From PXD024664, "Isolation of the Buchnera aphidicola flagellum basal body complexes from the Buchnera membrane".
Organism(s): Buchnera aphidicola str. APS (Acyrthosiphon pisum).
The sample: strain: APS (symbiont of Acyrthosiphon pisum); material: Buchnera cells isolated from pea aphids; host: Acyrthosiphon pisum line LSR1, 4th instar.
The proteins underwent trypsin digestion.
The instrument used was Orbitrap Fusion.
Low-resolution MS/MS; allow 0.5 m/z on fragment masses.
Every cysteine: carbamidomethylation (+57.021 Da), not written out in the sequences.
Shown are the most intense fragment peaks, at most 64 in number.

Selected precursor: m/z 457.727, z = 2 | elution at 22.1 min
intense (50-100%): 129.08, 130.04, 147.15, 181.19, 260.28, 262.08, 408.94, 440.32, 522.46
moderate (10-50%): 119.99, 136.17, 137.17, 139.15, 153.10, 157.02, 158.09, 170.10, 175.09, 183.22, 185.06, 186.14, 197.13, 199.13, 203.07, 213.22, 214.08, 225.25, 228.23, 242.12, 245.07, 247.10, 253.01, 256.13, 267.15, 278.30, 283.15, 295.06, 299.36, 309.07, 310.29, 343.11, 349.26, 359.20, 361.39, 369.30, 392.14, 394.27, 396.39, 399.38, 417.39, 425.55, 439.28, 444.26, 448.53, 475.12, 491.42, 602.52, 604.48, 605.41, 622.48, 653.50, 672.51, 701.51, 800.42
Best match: NM[Oxidation]MYVLK (0.99)
PTMs: oxidation on M2 | Theoretical neutral mass: 913.4401 Da | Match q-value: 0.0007 | Order not fixed by the main ion series: none
Matched peaks:
y1: 147.15
y1-H2O: 129.08
y4: 522.46
y2: 260.28
b2: 262.08
Imm-Y: 136.17
y5: 653.50
y3: 359.20
b2-NH3: 245.07
y6: 800.42